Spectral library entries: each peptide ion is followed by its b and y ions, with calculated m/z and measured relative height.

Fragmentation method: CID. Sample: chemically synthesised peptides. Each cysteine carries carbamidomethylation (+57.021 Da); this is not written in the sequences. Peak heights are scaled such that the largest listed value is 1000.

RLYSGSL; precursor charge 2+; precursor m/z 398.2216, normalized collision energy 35
132.102 <220> = y1
219.134 <110> = y2
270.192 <50> = b2
276.155 <50> = y3
332.674 <90> = b6^2
363.187 <90> = y4
433.256 <140> = b3
520.288 <100> = b4
526.251 <40> = y5
577.309 <210> = b5
664.341 <1000> = b6

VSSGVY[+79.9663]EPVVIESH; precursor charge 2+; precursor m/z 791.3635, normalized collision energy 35
243.109 <40> = y2
331.161 <60> = b4
372.151 <230> = y3
430.230 <120> = b5
485.235 <390> = y4
584.304 <400> = y5
626.286 <130> = y10^2
654.797 <280> = y11^2
673.259 <120> = b6
683.372 <90> = y6
698.313 <1000> = y12^2
741.829 <200> = y13^2
780.425 <540> = y7
802.302 <60> = b7
899.355 <20> = b8
909.468 <270> = y8
998.423 <220> = b9
1097.491 <320> = b10
1152.497 <970> = y9
1210.576 <230> = b11
1251.566 <90> = y10
1308.587 <100> = y11
1339.618 <50> = b12
1395.619 <30> = y12
1426.650 <30> = b13

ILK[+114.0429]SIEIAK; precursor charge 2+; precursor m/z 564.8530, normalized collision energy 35
218.150 <90> = y2
227.175 <120> = b2
330.700 <20> = y6^2
331.234 <120> = y3
451.769 <1000> = y7^2
456.282 <20> = b7^2
460.277 <150> = y4
469.313 <610> = b3
491.800 <20> = b8^2
508.311 <900> = y8^2
556.345 <200> = b4
573.361 <110> = y5
660.393 <1000> = y6
669.429 <70> = b5
798.472 <100> = b6
902.531 <860> = y7
911.556 <110> = b7
982.593 <120> = b8
1015.615 <50> = y8

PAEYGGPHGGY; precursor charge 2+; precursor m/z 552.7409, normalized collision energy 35
169.097 <210> = b2
182.081 <90> = y1
239.103 <10> = y2
265.622 <10> = y5^2
296.124 <90> = y3
298.140 <580> = b3
322.643 <10> = y7^2
404.175 <20> = y8^2
405.182 <430> = b8^2
433.183 <520> = y4
461.203 <370> = b4
462.204 <280> = b10^2
468.696 <20> = y9^2
504.215 <130> = y10^2
518.225 <80> = b5
530.236 <250> = y5
575.246 <60> = b6
587.257 <270> = y6
644.279 <990> = y7
672.299 <20> = b7
807.342 <1000> = y8
809.358 <410> = b8
866.379 <30> = b9
923.401 <30> = b10
936.385 <1000> = y9
1007.422 <400> = y10

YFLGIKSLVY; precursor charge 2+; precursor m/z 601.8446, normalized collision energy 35
182.081 <180> = y1
281.150 <150> = y2
311.139 <440> = b2
424.223 <140> = b3
446.779 <50> = y8^2
461.773 <20> = b8^2
481.266 <170> = y4
511.308 <100> = b9^2
520.313 <20> = y9^2
594.329 <20> = b5
609.361 <370> = y5
722.445 <150> = y6
779.466 <560> = y7
809.456 <10> = b7
892.550 <740> = y8
922.540 <320> = b8
1021.608 <1000> = b9
1039.619 <20> = y9

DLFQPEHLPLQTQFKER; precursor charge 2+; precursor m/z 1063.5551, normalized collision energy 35
376.187 <20> = b3
579.325 <20> = y4
698.888 <30> = y11^2
707.383 <20> = y5
808.431 <60> = y6
811.936 <360> = y13^2
867.400 <260> = b7
875.965 <20> = y14^2
936.490 <50> = y7
949.500 <80> = y15^2
980.484 <390> = b8
1006.042 <350> = y16^2
1049.574 <20> = y8
1146.627 <1000> = y9
1190.620 <20> = b10
1259.711 <210> = y10
1318.679 <20> = b11
1396.770 <110> = y11
1525.812 <20> = y12
1547.785 <10> = b13
1622.865 <190> = y13
1694.854 <10> = b14
1951.991 <10> = b16

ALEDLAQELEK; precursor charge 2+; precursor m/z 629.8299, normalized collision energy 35
185.128 <50> = b2
276.155 <140> = y2
314.171 <80> = b3
359.193 <10> = y6^2
389.239 <140> = y3
415.735 <20> = y7^2
429.198 <140> = b4
473.248 <10> = y8^2
518.282 <400> = y4
537.769 <290> = y9^2
542.282 <480> = b5
594.311 <100> = y10^2
613.319 <390> = b6
646.341 <500> = y5
717.378 <1000> = y6
741.378 <200> = b7
830.462 <250> = y7
870.420 <120> = b8
945.489 <470> = y8
983.504 <250> = b9
1074.531 <510> = y9
1112.547 <280> = b10

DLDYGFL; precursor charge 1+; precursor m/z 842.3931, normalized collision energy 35
336.192 <30> = y3
344.145 <70> = b3
499.255 <70> = y4
507.209 <70> = b4
564.230 <140> = b5
614.282 <50> = y5
711.298 <1000> = b6

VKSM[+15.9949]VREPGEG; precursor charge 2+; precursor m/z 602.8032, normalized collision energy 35
228.171 <141> = b2
262.103 <13> = y3
315.203 <26> = b3
359.156 <218> = y4
462.238 <26> = b4
472.255 <51> = b8^2
488.199 <26> = y5
489.221 <26> = y9^2
500.766 <64> = b9^2
553.269 <449> = y10^2
561.307 <218> = b5
565.287 <744> = b10^2
644.300 <192> = y6
717.408 <64> = b6
743.368 <128> = y7
846.450 <321> = b7
890.404 <115> = y8
977.436 <1000> = y9
1000.524 <26> = b9